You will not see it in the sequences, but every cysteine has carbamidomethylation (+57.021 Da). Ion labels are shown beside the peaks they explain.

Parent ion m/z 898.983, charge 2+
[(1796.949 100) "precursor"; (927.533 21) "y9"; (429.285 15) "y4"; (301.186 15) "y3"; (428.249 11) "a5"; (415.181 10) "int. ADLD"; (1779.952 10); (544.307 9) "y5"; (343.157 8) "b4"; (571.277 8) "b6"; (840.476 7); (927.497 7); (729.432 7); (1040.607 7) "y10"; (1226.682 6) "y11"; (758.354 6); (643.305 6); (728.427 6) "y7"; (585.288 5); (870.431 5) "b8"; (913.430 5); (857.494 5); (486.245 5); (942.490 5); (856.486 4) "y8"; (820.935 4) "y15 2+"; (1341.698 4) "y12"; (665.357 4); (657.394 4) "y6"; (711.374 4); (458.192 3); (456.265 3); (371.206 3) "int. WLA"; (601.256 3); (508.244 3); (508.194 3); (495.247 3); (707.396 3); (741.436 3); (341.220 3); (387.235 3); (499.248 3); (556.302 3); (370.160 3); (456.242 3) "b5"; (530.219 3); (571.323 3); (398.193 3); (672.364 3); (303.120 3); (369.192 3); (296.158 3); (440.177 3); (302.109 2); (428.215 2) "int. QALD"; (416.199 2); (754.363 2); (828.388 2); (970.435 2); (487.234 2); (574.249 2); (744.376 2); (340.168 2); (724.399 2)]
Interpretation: GVADLDWLAQALDKPGK (99%)
Protein match: Cysteine desulfurase (CCNA_01941, A0A0H3CAQ6) | Taxon: Caulobacter vibrioides | Neutral mass: 1795.951 Da | Residues whose order the peaks leave open: G1-V2, A3-D4, P15-K17

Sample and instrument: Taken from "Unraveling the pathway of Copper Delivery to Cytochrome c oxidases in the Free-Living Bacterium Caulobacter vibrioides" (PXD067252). Organism: Caulobacter vibrioides NA1000. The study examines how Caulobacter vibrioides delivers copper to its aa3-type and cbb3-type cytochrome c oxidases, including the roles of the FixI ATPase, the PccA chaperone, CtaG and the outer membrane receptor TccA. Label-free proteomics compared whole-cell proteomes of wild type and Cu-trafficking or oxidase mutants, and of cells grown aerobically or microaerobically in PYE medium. The sample: strain: NA1000; material: whole cells. The enzyme used for digestion was trypsin. What were the spectra measured on? timsTOF Pro.